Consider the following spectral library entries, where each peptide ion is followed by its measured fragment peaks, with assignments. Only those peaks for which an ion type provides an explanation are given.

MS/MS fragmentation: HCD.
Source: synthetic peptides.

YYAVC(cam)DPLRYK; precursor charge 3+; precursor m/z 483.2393
129.103	19 = y1-H2O
133.043	49 = Imm-C(cam)
136.076	799 = Imm-Y
143.118	116 = internal-AV-CO
147.113	21 = y1
171.113	69 = internal-AV
207.113	30 = internal-YA-CO
235.107	66 = internal-YA
260.106	16 = internal-VC(cam)
276.065	100 = internal-C(cam)D
299.139	620 = a2
310.176	33 = y2
327.134	119 = b2
331.144	35 = internal-AVC(cam)
334.174	22 = internal-YAV
338.710	164 = y5^2
375.134	36 = internal-VC(cam)D
398.170	56 = b3
446.169	43 = internal-AVC(cam)D
466.278	22 = y3
467.233	15 = y7-H2O^2
467.727	22 = y7-NH3^2
476.239	302 = y7^2
477.565	13 = parent-NH3^3
525.773	207 = y8^2
561.292	999 = y9^2
579.361	24 = y4
642.823	441 = y10^2
676.414	373 = y5
791.440	123 = y6
933.457	13 = y7-H2O
951.471	225 = y7
1050.549	26 = y8
Estimated confidence: confident

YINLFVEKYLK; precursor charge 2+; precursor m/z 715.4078
120.081	98 = Imm-F
129.102	180 = y1-H2O
130.086	67 = y1-NH3
136.076	915 = Imm-Y
147.113	100 = y1
200.139	211 = internal-IN-CO
219.149	49 = internal-FV-CO
228.134	218 = internal-IN
240.134	159 = internal-EK-H2O
247.144	81 = internal-FV
249.160	999 = a2
258.145	86 = internal-EK
260.197	77 = y2
261.160	47 = internal-LF
277.155	333 = b2
357.215	46 = internal-VEK
375.202	227 = internal-NLF
376.186	72 = internal-FVE
391.198	339 = b3
405.250	36 = y3-H2O
421.208	52 = internal-EKY
423.260	136 = y3
474.271	57 = internal-NLFV
504.283	75 = b4
520.274	52 = internal-VEKY
551.355	145 = y4
680.398	146 = y5
779.466	163 = y6
926.535	238 = y7
1007.561	47 = b8
1039.616	80 = y8
1153.662	139 = y9
Estimated confidence: confident

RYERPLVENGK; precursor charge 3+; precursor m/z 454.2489
129.102	999 = y1-H2O
130.086	407 = y1-NH3
147.113	354 = y1
186.124	111 = y2-H2O
204.134	267 = y2
303.160	320 = b4^2
318.177	171 = y3
343.175	156 = b5-NH3^2
408.229	163 = b6^2
447.219	105 = y4
448.245	124 = parent-H2O^3
448.574	829 = parent-NH3^3
449.248	164 = b7-NH3^2
457.763	368 = b7^2
513.768	124 = b8-NH3^2
522.286	979 = b8^2
546.284	186 = y5
570.792	230 = b9-NH3^2
579.307	820 = b9^2
588.288	297 = b4-NH3
593.819	749 = y10-H2O^2
598.812	243 = b10-H2O^2
599.302	642 = b10-NH3^2
607.817	986 = b10^2
608.314	987 = b10^2 isotope
756.423	104 = y7
798.428	184 = b6-NH3
Estimated confidence: confident